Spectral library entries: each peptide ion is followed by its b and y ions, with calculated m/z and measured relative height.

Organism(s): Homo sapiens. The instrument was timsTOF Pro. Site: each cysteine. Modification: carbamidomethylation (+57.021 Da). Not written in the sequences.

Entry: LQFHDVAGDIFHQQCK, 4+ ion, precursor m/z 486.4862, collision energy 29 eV
242.150 26 b2
307.143 65 y2
321.156 31 b5++
350.663 100 y5++
406.208 40 b7++
424.198 75 y6++
435.202 12 y3
526.277 32 b4
563.261 23 y4
566.764 22 y9++
602.282 11 y10++
641.304 23 b5
700.320 29 y5
709.330 40 y12++
740.373 35 b6
847.388 73 y6
868.431 19 b8
960.472 39 y7
983.458 14 b9
1075.499 36 y8
1132.520 10 y9
1302.626 42 y11

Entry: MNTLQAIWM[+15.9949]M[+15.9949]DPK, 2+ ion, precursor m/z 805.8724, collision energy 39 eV
347.138 23 b3
460.222 16 b4
506.228 100 y4
588.281 33 b5
653.263 35 y5
659.318 15 b6
772.402 34 b7
839.343 41 y6
952.427 20 y7
1023.464 27 y8
1151.522 14 y9

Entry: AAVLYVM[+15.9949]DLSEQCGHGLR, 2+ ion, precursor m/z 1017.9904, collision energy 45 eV
242.150 85 b3
288.203 66 y2
345.224 72 y3
355.234 59 b4
482.283 78 y4
518.297 100 b5
539.305 78 y5
617.366 30 b6
699.336 44 y6
764.401 48 b7
827.394 80 y7
879.428 11 b8
956.437 60 y8
992.512 32 b9
1043.469 29 y9
1156.553 25 y10
1271.580 72 y11
1418.615 36 y12
1517.683 43 y13
1690.756 28 b15

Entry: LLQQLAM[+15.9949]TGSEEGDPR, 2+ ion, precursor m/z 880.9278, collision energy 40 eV
227.175 37 b2
272.172 100 y2
355.234 23 b3
387.199 19 y3
444.220 39 y4
483.293 70 b4
573.263 30 y5
596.377 32 b5
667.414 14 b6
702.305 4 y6
789.337 39 y7
814.449 10 b7
846.359 31 y8
915.497 9 b8
947.406 23 y9
972.518 18 b9
1059.550 30 b10
1094.442 29 y10
1165.479 27 y11
1188.593 6 b11
1278.563 22 y12
1406.622 9 y13
1489.684 4 b14
1534.680 19 y14